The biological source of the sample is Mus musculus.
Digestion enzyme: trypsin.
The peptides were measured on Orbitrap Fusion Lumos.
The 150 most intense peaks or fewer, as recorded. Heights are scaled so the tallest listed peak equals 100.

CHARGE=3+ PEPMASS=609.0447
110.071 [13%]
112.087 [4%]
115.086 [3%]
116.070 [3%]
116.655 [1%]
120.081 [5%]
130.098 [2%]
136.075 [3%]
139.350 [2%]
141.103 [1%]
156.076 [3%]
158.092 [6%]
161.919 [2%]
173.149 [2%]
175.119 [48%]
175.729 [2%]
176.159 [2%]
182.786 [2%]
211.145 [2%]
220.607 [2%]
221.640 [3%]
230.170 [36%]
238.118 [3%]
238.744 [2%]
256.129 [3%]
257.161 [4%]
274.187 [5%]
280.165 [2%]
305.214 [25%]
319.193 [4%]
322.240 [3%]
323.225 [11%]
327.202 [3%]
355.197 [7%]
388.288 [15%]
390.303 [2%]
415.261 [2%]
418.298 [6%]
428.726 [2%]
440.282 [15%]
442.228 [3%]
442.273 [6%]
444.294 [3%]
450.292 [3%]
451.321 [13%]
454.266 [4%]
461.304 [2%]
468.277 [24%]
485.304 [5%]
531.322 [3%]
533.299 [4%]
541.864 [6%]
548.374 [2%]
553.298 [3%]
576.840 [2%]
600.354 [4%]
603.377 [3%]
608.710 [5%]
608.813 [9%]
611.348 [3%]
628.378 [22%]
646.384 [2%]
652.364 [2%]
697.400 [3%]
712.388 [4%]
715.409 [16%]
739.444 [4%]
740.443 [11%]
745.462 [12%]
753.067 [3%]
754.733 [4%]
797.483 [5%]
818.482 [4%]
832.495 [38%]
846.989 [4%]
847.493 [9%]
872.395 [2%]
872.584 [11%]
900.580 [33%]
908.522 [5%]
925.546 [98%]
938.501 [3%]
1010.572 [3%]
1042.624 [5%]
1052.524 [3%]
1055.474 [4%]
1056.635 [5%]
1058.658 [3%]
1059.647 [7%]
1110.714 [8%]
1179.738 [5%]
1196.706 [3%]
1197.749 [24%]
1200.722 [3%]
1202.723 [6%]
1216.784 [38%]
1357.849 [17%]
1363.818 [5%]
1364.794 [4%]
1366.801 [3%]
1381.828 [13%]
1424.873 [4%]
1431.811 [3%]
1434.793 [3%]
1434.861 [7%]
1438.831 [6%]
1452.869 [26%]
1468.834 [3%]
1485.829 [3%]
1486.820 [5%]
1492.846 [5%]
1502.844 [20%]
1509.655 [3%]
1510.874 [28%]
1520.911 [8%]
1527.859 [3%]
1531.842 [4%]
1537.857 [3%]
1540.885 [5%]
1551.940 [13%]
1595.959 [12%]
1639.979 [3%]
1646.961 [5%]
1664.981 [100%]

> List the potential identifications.
[+304.2071]-YK[+304.2071]PLSPSAVVR (confidence 99%)

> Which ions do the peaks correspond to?
112.087	imm R-NH3
136.075	imm Y
158.092	y1-NH3
175.119	y1
211.145	internal PL
238.118	internal PSA-H2O
256.129	internal PSA
257.161	y2-NH3
274.187	y2
305.214	intact tag
355.197	internal PSAV
440.282	a1
444.294	y4
454.266	internal PSAVV
468.277	b1
531.322	y5
553.298	internal PLSPSA
611.348	y6-NH3
628.378	y6
697.400	y7-H2O
715.409	y7
872.584	a2
900.580	b2
908.522	y9-NH3
925.546	y9
1110.714	b4
1179.738	b5-H2O
1197.749	b5
1357.849	y10
1363.818	b7-H2O
1364.794	b7-NH3
1381.828	b7
1424.873	a8
1434.861	b8-H2O
1452.869	b8
1551.940	b9

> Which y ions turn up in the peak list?
y1, y2, y4, y5, y6, y7, y9 and y10.